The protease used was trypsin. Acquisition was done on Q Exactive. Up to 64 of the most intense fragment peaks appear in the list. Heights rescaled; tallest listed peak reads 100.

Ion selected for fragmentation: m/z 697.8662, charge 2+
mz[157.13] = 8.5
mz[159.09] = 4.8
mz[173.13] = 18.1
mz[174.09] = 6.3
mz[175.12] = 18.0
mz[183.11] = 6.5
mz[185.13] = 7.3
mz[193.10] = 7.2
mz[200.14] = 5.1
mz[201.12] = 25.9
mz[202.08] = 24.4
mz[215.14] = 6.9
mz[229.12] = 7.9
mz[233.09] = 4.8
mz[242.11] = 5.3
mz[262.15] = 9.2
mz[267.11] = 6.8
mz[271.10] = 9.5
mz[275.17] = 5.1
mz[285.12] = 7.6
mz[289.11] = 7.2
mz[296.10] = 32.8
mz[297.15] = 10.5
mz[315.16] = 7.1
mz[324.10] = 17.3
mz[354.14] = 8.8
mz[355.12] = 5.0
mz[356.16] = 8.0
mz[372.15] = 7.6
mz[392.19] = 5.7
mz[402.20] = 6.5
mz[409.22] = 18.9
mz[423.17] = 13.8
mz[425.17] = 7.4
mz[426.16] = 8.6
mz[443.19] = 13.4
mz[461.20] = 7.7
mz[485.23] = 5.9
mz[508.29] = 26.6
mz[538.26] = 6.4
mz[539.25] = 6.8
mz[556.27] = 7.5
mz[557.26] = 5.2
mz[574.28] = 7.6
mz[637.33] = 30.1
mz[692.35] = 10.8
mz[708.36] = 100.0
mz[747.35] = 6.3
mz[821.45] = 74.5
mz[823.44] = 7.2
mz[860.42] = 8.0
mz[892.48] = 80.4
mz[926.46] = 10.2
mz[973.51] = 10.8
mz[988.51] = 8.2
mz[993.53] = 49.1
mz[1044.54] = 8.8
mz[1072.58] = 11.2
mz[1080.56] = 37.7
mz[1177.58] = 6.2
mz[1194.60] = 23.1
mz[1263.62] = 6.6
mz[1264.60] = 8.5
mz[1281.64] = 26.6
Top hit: ISNSTAIAEVFSR (confident)
Formula: C60H99N17O21 | Monoisotopic mass: 1393.7201 Da | Matched intensity: 71% | Bond coverage: 12 of 12 | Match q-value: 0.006 | Observed mass: 1393.718 Da | Peptide ends: one end was not made by the enzyme | Residues the ladder does not order: none
Peaks accounted for: 175.12 y_1+, 262.15 y_2+, 409.22 y_3+, 508.29 y_4+, 637.33 y_5+, 708.36 y_6+, 821.45 y_7+, 892.48 y_8+, 993.53 y_9+, 1080.56 y_10+, 1194.60 y_11+, 1281.64 y_12+, 201.12 b_2+, 315.16 b_3+, 402.20 b_4+, 574.28 b_6+, 392.19 y_3-NH3+, 1177.58 y_11-NH3+, 1263.62 y_12-H2O+, 1264.60 y_12-NH3+, 183.11 b_2-H2O+, 297.15 b_3-H2O+, 485.23 b_5-H2O+, 556.27 b_6-H2O+, 557.26 b_6-NH3+, 173.13 a_2+, 157.13 internal AI-CO, 174.09 internal SN-CO, 185.13 internal AI, 202.08 internal SN, 229.12 internal EV, 271.10 internal SNS-H2O, 289.11 internal SNS